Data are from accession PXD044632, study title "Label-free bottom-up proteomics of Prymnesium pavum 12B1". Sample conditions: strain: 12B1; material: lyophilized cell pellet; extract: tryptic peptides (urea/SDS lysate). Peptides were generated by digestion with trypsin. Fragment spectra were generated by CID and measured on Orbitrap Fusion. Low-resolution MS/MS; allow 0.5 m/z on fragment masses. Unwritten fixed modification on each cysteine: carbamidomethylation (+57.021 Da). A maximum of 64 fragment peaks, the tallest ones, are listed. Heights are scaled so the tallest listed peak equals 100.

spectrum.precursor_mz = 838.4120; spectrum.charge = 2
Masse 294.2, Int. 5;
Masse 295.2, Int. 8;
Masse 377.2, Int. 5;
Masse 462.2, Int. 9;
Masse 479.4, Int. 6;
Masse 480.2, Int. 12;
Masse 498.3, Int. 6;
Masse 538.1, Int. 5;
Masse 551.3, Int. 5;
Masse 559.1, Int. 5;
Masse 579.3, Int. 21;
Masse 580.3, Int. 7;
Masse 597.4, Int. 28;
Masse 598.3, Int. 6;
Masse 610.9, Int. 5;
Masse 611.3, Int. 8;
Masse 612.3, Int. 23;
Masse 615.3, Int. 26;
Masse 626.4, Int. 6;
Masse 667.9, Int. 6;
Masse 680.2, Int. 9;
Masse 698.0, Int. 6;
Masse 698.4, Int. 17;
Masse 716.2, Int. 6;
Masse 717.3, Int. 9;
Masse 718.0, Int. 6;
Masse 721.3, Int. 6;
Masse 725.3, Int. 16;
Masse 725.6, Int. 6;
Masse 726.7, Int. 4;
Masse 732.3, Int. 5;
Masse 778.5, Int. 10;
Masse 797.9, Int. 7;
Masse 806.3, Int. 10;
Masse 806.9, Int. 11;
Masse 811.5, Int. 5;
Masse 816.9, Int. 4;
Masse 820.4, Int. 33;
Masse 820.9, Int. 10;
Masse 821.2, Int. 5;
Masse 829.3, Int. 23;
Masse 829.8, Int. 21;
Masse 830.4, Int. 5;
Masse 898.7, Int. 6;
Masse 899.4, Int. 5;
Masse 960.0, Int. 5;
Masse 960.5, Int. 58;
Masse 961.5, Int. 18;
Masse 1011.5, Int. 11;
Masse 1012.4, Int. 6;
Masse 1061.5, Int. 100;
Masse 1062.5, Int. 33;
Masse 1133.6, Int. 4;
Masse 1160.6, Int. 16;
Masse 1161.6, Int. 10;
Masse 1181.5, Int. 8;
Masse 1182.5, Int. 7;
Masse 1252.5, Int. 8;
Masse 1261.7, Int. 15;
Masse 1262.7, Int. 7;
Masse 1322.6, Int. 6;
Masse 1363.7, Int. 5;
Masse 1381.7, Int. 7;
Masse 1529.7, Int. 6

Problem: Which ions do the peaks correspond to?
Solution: y3 (377.2), y8 (960.5), y9 (1061.5), y10 (1160.6), y11 (1261.7), y13^2 (717.3), b6 (615.3), b14 (1529.7), b5-H2O (498.3), b6-H2O (597.4), b7-H2O (698.4), p-H2O^2 (829.3), y8 iso1 (961.5), y9 iso1 (1062.5), y10 iso1 (1161.6), y11 iso1 (1262.7)

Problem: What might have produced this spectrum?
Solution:
- EIATTVTPDEELTEK (99%)

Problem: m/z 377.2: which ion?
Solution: The identity of the m/z 377.2 peak is y3: the last 3 residues (TEK), charge 1+.

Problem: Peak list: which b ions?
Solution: b6 and b14.

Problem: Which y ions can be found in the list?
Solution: y3, y8, y9, y10, y11 and y13.